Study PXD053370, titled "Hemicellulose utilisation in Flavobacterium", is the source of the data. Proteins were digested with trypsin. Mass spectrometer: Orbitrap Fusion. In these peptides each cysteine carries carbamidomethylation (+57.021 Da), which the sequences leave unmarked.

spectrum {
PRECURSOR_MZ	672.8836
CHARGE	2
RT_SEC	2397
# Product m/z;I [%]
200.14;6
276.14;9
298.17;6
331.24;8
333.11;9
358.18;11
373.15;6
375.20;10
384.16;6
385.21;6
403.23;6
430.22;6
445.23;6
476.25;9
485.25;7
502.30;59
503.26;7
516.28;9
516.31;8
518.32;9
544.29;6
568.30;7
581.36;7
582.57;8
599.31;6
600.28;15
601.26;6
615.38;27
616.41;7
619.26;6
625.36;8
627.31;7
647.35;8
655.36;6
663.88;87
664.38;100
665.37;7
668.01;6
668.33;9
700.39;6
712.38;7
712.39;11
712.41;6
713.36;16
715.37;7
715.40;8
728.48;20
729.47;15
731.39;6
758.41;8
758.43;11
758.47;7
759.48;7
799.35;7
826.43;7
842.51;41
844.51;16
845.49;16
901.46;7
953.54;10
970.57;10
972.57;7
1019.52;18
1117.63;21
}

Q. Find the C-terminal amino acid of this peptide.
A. Lysine, K.

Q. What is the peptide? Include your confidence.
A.
- QVFQNLIGNALK | 99%

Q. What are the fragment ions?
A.
| m/z | ion |
|---|---|
| 200.14 | a2 |
| 331.24 | y3 |
| 358.18 | b3-NH3 |
| 375.20 | b3 |
| 485.25 | b4-H2O |
| 502.30 | y5 |
| 503.26 | b4 |
| 600.28 | b5-NH3 |
| 615.38 | y6 |
| 663.88 | parent-H2O²⁺ |
| 664.38 | parent-NH3²⁺ |
| 712.38 | b6-H2O |
| 713.36 | b6-NH3 |
| 728.48 | y7 |
| 826.43 | b7-NH3 |
| 842.51 | y8 |
| 953.54 | y9-NH3 |
| 970.57 | y9 |
| 1117.63 | y10 |

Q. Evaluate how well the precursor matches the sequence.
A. The deviation from the calculated m/z of 672.8853 is -2.6 ppm.

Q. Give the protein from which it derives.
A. histidine kinase (SAMN02927916_2415, A0ABY0LR41, Flavobacterium anhuiense), residues 286 to 297 (other genes whose proteins hold it: 2).

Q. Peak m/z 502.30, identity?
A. m/z 502.30 is due to y5, that is, the last 5 residues (GNALK), charge 1+.

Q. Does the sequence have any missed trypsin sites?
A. It has none.